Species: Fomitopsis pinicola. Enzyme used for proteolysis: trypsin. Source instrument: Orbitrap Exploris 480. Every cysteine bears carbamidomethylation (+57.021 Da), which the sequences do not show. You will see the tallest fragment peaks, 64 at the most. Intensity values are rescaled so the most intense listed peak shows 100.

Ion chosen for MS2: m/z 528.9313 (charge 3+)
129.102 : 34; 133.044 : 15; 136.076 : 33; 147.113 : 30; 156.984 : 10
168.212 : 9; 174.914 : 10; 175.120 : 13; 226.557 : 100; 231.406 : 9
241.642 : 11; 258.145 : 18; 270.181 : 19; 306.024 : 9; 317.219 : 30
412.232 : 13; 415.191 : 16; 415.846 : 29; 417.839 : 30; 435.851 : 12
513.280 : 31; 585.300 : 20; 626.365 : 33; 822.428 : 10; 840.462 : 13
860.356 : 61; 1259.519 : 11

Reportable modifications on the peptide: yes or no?
None.

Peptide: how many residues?
A total of 13 residues.

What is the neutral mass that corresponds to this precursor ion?
Result 1583.772 Da; calc: (m/z − 1.00728) × 3.

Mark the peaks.
147.113 is y1, 412.232 is y3, 513.280 is y4, 626.365 is y5, 840.462 is y7, 415.191 is b3, 585.300 is b5, 860.356 is b7, 129.102 is y1-H2O, 258.145 is y2-NH3, 133.044 is imm. C(cam)

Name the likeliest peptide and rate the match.
  EREIGCDVLTHQK [99%]

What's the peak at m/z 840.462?
The peak at m/z 840.462 is assigned to y7, which represents the last 7 residues (DVLTHQK), charge 1+.